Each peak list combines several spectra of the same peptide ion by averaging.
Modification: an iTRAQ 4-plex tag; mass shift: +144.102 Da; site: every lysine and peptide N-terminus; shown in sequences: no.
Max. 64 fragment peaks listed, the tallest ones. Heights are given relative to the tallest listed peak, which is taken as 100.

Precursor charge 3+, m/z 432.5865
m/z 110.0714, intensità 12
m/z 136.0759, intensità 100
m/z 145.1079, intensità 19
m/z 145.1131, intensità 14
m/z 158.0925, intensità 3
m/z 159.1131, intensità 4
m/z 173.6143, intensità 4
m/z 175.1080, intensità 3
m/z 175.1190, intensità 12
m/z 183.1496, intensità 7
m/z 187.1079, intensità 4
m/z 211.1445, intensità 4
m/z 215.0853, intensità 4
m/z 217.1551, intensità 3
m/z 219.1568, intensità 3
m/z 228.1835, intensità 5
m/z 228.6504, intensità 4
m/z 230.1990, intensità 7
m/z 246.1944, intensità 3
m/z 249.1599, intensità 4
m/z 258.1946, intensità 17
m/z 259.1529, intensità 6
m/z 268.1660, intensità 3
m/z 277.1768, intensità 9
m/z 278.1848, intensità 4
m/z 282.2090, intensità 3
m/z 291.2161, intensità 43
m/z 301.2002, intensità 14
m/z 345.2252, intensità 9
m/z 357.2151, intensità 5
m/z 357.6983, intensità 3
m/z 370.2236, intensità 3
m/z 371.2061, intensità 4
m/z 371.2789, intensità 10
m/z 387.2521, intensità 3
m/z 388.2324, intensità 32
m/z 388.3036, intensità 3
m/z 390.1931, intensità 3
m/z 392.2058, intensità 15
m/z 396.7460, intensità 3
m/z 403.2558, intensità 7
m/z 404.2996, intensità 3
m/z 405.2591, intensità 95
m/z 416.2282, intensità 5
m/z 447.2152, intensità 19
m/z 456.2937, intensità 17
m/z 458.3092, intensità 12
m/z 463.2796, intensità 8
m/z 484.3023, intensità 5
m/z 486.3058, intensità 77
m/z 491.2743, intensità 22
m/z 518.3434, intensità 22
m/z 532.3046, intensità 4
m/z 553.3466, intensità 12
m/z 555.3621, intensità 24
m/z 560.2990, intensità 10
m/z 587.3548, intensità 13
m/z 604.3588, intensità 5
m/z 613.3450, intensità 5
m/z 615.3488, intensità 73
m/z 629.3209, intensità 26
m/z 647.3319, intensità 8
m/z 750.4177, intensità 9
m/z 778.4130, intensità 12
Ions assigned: 291.2161 -> y1; 405.2591 -> y2; 518.3434 -> y3; 258.1946 -> b1; 371.2789 -> b2; 486.3058 -> b3; 615.3488 -> b4; 778.4130 -> b5; 387.2521 -> y2-H2O; 388.2324 -> y2-NH3; 230.1990 -> a1; 458.3092 -> a3; 587.3548 -> a4; 750.4177 -> a5; 136.0759 -> imm Y; 145.1079 -> tag ion
Candidates:
- ILDEYINK | 99%
Modified residues: only the fixed ones | Elemental formula: C54[13C]6H98N12[15N]2O17 | Theoretical neutral mass: 1294.7376 Da | Cleavages seen: 7 of 7 | Source protein: Protein SEY1 homolog (SEY1, Q8ILT5) | Residues: 203-210 | Protein's organism: Plasmodium falciparum | Order not fixed by the main ion series: none

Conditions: The sample under study is from Plasmodium falciparum. Frag. method: HCD.